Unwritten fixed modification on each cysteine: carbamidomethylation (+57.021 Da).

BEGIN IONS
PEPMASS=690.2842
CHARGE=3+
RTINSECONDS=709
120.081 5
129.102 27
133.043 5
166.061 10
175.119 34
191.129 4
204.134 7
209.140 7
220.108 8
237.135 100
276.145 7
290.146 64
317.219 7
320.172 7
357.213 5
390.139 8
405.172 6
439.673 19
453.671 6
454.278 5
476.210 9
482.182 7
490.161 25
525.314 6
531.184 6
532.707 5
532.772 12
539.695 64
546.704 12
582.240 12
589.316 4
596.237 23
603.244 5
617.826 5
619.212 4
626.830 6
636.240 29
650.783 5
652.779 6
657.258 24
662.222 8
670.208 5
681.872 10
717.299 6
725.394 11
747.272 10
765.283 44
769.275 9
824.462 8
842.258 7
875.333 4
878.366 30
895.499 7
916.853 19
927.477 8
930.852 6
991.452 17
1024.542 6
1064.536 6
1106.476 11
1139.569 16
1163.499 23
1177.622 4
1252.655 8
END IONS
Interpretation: VHT[-18.0106]ECCHGDLLECADDR - very likely; else VHTE[-18.0106]CCHGDLLECADDR - long shot
PTMs: dehydration on T3
Monoisotopic mass: 2067.8197 Da
Mass error: +5.3 ppm
Intensity explained: 64%
Bonds covered: 14 of 16
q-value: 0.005
Species: Homo sapiens
Precursor neutral mass: 2067.831 Da
Assigned peaks (top candidate): imm C(cam) = 133.043 | y1 = 175.119 | a2 = 209.140 | b2 = 237.135 | y2 = 290.146 | b3 = 320.172 | y3 = 405.172 | b7(2+) = 453.671 | y4 = 476.210 | b8(2+) = 482.182 | b9(2+) = 539.695 | b10(2+) = 596.237 | y5-NH3 = 619.212 | y5 = 636.240 | y11(2+) = 650.783 | b11(2+) = 652.779 | y16(3+) = 657.258 | b12(2+) = 717.299 | y6-H2O = 747.272 | y6 = 765.283 | b6 = 769.275 | y14(2+) = 875.333 | y7 = 878.366 | y15(2+) = 916.853 | y8 = 991.452 | y9 = 1106.476 | y10 = 1163.499

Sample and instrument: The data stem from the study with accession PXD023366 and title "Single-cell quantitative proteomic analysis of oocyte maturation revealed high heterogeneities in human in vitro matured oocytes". Organism(s): Homo sapiens. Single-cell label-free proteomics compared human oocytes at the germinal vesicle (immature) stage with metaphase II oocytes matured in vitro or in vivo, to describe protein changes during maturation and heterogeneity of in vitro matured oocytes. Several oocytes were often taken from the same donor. Sample conditions: material: oocyte (single cell); time: metaphase II; treatment: in vitro maturation. The enzyme used for digestion was trypsin. MS instrument: Q Exactive HF | fragmentation: HCD.